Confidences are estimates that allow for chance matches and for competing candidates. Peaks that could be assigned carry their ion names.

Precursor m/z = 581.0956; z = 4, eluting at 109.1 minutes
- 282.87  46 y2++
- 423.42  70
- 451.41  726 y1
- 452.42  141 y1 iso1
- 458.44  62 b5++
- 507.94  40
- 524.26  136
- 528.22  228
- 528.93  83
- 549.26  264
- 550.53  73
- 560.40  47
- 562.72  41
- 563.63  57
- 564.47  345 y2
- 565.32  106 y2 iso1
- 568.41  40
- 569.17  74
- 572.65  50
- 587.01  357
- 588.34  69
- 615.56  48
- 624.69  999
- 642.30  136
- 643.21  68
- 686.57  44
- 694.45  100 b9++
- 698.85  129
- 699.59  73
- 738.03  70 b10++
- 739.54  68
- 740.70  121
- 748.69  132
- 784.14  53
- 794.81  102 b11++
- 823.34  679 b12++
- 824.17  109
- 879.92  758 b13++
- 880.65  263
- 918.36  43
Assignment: [+304.2071]-ERLDPETLESLGLIK[+304.2071]
Reliability: 99%
PTMs: a TMTpro tag on the N-terminus and a TMTpro tag on K15 | Calculated monoisotopic mass: 2320.3499 Da | Precursor mass error: +1.5 ppm | Intensity explained: 44% | Cleavages seen: 7 of 14 | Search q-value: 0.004 | Source protein: THO complex subunit 2 (THOC2, Q8NI27) | Organism: Homo sapiens | Observed mass: 2320.353 Da

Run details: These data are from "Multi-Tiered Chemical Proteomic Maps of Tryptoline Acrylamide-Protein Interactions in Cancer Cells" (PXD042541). Species: Homo sapiens. The study maps protein targets of stereochemically defined, alkyne-tagged tryptoline acrylamide electrophiles (stereoprobes) in human cancer cells. It combines protein-directed and cysteine-directed activity-based protein profiling of compound-treated cells. Each run appears to combine several compound treatments in one multiplexed sample. Human cancer cells treated with alkynylated stereoprobes; labelled proteins enriched and analysed by multiplexed chemoproteomic LC-MS/MS on Orbitrap Fusion/Eclipse. Experimental condition: strain: Ramos; material: cells. Enzymatic digestion was performed using trypsin. The fragments were produced by CID. Low-resolution MS/MS; allow 0.5 m/z on fragment masses.